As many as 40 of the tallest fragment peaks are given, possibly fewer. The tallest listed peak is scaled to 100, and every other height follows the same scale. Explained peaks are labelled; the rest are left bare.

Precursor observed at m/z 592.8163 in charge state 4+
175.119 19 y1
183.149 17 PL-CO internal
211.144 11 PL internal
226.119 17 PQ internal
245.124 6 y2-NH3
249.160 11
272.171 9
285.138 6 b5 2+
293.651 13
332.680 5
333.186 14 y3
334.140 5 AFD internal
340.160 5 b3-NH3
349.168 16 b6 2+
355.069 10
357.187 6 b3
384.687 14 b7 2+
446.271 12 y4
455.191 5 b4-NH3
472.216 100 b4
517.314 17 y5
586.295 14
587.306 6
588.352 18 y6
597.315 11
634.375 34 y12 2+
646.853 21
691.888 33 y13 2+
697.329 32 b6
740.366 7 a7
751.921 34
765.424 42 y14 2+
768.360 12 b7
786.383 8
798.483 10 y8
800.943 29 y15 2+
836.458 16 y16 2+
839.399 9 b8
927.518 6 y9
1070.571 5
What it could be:
#1 RAEDPQAAFDALREPLAALASR [0.99]
Modified residues: none | Formula: C102H166N32O33 | Calculated mass: 2367.2295 Da | Share of listed intensity explained: 78% | Backbone bonds with an ion: 15 of 21 | Order not fixed by the main ion series: R1-E3, A11-R13, P15-L16, A20-S21

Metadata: The sample originates from Streptomyces peucetius subsp. caesius. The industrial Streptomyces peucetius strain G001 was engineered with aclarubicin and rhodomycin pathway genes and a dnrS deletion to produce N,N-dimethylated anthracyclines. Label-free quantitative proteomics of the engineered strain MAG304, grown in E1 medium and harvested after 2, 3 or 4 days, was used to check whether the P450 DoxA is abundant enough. Peptides were generated by digestion with trypsin. Peptides were fragmented with HCD and the spectra were recorded on Q Exactive HF.